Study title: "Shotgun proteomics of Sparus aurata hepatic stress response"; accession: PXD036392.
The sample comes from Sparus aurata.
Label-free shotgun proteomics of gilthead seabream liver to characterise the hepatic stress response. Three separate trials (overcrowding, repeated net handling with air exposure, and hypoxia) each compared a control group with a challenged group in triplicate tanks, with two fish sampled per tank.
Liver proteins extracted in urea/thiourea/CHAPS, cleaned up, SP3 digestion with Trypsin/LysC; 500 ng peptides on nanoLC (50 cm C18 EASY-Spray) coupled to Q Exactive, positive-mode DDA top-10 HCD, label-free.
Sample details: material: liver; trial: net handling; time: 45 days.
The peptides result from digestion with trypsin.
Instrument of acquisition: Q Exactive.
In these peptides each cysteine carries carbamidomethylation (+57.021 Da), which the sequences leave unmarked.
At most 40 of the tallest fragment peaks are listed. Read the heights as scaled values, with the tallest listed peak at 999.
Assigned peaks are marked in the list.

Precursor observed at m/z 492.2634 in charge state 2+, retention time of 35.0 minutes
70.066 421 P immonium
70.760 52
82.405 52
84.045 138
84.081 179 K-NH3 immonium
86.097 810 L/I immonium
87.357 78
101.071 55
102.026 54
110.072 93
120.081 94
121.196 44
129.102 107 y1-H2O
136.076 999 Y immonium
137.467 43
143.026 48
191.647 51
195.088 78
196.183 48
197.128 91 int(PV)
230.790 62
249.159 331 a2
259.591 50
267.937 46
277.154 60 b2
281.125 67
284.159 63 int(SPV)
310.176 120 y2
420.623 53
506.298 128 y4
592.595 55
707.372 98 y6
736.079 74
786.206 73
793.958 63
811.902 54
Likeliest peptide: LYNSPVYK (prob. 90%)
Mods: none
Molecular formula: C47H70N10O13
Precursor error: -0.1 ppm
Bond coverage: 3 of 7